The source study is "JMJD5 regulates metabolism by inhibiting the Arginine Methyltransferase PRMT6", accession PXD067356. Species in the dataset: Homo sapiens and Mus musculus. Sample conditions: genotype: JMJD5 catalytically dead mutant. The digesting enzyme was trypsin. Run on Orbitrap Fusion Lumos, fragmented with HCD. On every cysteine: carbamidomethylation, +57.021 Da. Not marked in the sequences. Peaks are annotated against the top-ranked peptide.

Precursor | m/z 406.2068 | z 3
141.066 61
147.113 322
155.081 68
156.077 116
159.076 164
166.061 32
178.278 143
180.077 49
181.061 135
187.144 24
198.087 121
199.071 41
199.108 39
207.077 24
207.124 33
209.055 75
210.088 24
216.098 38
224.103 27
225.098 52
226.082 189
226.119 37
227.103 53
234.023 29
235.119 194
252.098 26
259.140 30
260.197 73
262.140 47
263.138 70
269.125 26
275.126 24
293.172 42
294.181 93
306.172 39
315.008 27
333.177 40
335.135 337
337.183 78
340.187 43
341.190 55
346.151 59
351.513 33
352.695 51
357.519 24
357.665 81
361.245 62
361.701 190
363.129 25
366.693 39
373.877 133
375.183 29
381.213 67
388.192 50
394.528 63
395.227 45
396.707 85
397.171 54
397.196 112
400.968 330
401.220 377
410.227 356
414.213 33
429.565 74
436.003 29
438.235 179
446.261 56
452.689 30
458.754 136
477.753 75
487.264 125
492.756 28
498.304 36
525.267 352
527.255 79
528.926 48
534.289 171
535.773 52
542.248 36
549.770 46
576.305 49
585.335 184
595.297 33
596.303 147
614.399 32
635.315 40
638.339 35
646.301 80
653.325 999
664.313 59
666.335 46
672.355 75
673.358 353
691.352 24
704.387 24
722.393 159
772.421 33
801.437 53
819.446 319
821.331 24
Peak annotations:
147.113  y1
216.098  a2
226.082  b2-H2O
260.197  y2
269.125  int NGP
293.172  y5++
306.172  y8+++
352.695  y6-H2O++
361.245  y3
361.701  y6++
401.220  y7-H2O++
410.227  y7++
458.754  y8++
487.264  y9++
498.304  y4
535.773  y10-NH3++
585.335  y5
704.387  y6-H2O
722.393  y6
801.437  y7-H2O
819.446  y7
Top hit: ENGPPHSHTLK [0.99]
Elemental formula: C52H81N17O17
Calculated mass: 1215.5996 Da
Error: -0.9 ppm
Explained intensity: 29%
Cleavages seen: 9 of 10
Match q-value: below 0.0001
Taxon: Homo sapiens
Measured neutral mass: 1215.599 Da